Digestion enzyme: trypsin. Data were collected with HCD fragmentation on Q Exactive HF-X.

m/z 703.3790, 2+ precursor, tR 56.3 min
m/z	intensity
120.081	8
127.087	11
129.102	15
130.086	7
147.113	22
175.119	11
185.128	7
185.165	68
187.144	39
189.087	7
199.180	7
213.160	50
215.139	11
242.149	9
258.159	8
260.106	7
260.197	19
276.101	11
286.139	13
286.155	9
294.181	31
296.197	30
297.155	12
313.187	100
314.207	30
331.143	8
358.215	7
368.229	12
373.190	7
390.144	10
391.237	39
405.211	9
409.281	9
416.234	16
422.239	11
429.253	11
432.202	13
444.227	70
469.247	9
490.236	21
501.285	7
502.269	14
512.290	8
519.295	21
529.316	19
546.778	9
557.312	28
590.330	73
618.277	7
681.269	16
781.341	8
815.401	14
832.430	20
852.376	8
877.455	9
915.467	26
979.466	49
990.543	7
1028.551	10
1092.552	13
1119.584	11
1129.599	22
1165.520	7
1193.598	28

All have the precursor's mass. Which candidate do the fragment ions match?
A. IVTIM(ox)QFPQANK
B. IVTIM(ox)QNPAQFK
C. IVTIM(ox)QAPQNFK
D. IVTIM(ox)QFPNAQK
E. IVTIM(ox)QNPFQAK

B fits best. Matches among the b and y ions: 10 for A, 12 for B, 10 for C, 10 for D and 10 for E.

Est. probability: 99%
Fragment matches:
m/z 120.08: immonium F
m/z 129.10: y1-H2O
m/z 130.09: y1-NH3
m/z 147.11: y1
m/z 185.17: a2
m/z 187.14: int. TI-CO
m/z 213.16: b2
m/z 215.14: int. TI
m/z 276.10: int. M(ox)Q
m/z 294.18: y2
m/z 296.20: b3-H2O
m/z 297.16: int. PAQ
m/z 314.21: b3
m/z 390.14: int. M(ox)QN
m/z 405.21: y3-NH3
m/z 409.28: b4-H2O
m/z 422.24: y3
m/z 444.23: int. PAQF
m/z 490.24: y8++
m/z 546.78: y9++
m/z 590.33: y5
m/z 815.40: y7-NH3
m/z 832.43: y7
m/z 915.47: y8-CH4SO
m/z 979.47: y8
m/z 1028.55: y9-CH4SO
m/z 1092.55: y9
m/z 1129.60: y10-CH4SO
m/z 1193.60: y10
Probable co-eluting peptide: AAVANQAYWPC(cam)R, 2+, precursor 703.84. Ions: y1 175.12, b3 242.15, b4 313.19, y3 432.20, y4 618.28, y5 781.34, y6 852.38, y9 1165.52